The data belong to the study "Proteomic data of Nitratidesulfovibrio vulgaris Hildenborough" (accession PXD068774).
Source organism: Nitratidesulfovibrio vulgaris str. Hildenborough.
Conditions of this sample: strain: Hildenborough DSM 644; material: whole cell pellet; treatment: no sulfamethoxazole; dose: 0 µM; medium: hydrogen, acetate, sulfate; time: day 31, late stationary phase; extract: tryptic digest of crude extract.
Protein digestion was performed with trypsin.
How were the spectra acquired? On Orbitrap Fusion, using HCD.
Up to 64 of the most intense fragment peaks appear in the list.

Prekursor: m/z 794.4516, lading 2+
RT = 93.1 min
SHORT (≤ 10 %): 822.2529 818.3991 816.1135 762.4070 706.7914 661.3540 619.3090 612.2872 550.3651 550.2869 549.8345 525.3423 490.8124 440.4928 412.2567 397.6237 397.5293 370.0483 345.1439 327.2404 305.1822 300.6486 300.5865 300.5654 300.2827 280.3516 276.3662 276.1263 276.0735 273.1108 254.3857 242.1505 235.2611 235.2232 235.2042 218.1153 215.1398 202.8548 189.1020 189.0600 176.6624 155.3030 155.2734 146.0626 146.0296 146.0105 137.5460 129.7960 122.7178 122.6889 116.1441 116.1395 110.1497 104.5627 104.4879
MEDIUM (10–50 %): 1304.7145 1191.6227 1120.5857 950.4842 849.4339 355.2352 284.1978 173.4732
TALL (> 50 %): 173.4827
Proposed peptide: GIILAGLTSTGADLTGK
Estimated confidence: very strong, 99%
Also possible: none found
Modified residues: none; Elemental formula: C69H122N18O24; Calculated monoisotopic mass: 1586.8879 Da; Error: +0.4 ppm; Matched intensity: 39%; Backbone bonds with an ion: 9 of 16; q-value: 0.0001; Protein's organism: Nitratidesulfovibrio vulgaris; Residues whose order the peaks leave open: G1-I3, G11-L14, T15-K17
Peaks accounted for: LAG internal (242.15), b3 (284.20), y3 (305.18), TGAD internal (345.14), ILAG internal (355.24), b6 (525.34), y7 (661.35), y8 (762.41), y9 (849.43), y10 (950.48), y12 (1120.59), y13 (1191.62), y14 (1304.71)